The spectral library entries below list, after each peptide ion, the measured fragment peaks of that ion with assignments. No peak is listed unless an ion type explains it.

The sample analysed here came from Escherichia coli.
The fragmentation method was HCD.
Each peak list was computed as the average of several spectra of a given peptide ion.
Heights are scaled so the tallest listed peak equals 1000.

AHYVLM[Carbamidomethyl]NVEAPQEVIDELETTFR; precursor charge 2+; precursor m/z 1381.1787
101.071  56 [Q immonium]
110.071  171 [H immonium]
120.081  84 [F immonium]
136.075  104 [Y immonium]
175.118  138 [y1]
181.108  87 [a2]
209.103  776 [b2]
226.118  87 [PQ internal]
301.129  54 [HY internal]
354.155  81 [b3-H2O]
355.160  114 [PQE internal]
372.165  1000 [b3]
443.239  67 [a4]
454.228  67 [PQEV internal]
471.234  259 [b4]
524.281  143 [y4]
584.317  97 [b5]
766.409  98 [y6]
895.450  277 [y7]
1123.560  53 [y9]
1576.781  159 [y13]
1647.818  72 [y14]
1776.859  73 [y15]
Probability: 0.98

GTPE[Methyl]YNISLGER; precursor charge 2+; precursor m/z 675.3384
136.076  431 [Y immonium]
159.077  183 [b2]
175.119  361 [y1]
228.134  195 [a3]
561.299  497 [y5]
596.305  809 [y10++]
788.428  445 [y7]
951.490  1000 [y8]
1094.547  350 [y9]
1191.604  268 [y10]
Probability: 0.99

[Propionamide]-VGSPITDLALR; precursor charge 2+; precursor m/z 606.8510
86.098  436 [L/I immonium]
143.119  1000 [a1]
175.120  104 [y1]
183.151  108 [PI-CO internal]
200.141  77 [a2]
211.146  48 [PI internal]
228.136  398 [b2]
315.169  149 [b3]
472.327  115 [y4]
688.404  182 [y6]
801.485  82 [y7]
898.543  401 [y8]
985.571  138 [y9]
1024.586  50 [y10-H2O]
1042.596  192 [y10]
Probability: 0.99

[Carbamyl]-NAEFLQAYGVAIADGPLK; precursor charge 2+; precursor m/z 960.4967
120.081  127 [F immonium]
129.102  86 [y1-H2O]
136.076  110 [Y immonium]
147.113  80 [y1]
158.056  180 [b1]
201.087  115 [AE internal]
229.093  390 [b2]
242.150  75 [LQ internal]
330.141  79 [a3]
341.109  149 [b3-NH3]
348.155  117 [AEF internal]
357.250  76 [y3]
358.136  1000 [b3]
389.219  66 [FLQ internal]
414.271  512 [y4]
488.177  74 [b4-NH3]
505.204  596 [b4]
529.299  172 [y5]
600.336  275 [y6]
618.288  173 [b5]
713.419  134 [y7]
784.456  245 [y8]
817.383  218 [b7]
883.524  74 [y9]
940.546  382 [y10]
1103.609  370 [y11]
1174.646  331 [y12]
1285.680  130 [y13-NH3]
1302.706  183 [y13]
1415.790  122 [y14]
Probability: 0.99